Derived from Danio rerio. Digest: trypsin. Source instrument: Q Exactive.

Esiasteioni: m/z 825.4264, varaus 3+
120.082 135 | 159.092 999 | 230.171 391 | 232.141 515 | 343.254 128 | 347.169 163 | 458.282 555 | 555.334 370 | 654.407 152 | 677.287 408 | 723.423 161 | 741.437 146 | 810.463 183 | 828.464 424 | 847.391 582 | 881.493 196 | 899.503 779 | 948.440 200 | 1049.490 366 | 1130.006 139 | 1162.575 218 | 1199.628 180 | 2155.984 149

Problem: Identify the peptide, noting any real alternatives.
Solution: [+229.1629]-LDPVSSAWNILTTGITNDDGR (99%)

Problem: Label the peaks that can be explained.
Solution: {"159.092": "immonium W", "899.503": "b7", "847.391": "y8", "458.282": "b2", "232.141": "y2", "828.464": "b6", "677.287": "y6", "230.171": "intact tag", "555.334": "b3", "1049.490": "y10", "1162.575": "y11", "948.440": "y9", "881.493": "b7-H2O", "810.463": "b6-H2O", "1199.628": "b9", "347.169": "y3", "723.423": "b5-H2O", "654.407": "b4", "741.437": "b5", "343.254": "b1"}

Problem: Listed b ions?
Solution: b1, b2, b3, b4, b5, b6, b7 and b9.

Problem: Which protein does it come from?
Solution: 5-hydroxyisourate hydrolase (urah, Q06S87), residues 51 to 71 (other genes whose proteins hold it: 1).

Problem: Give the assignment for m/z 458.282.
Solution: m/z 458.282 is identified as b2, representing the first 2 residues (LD), charge 1+.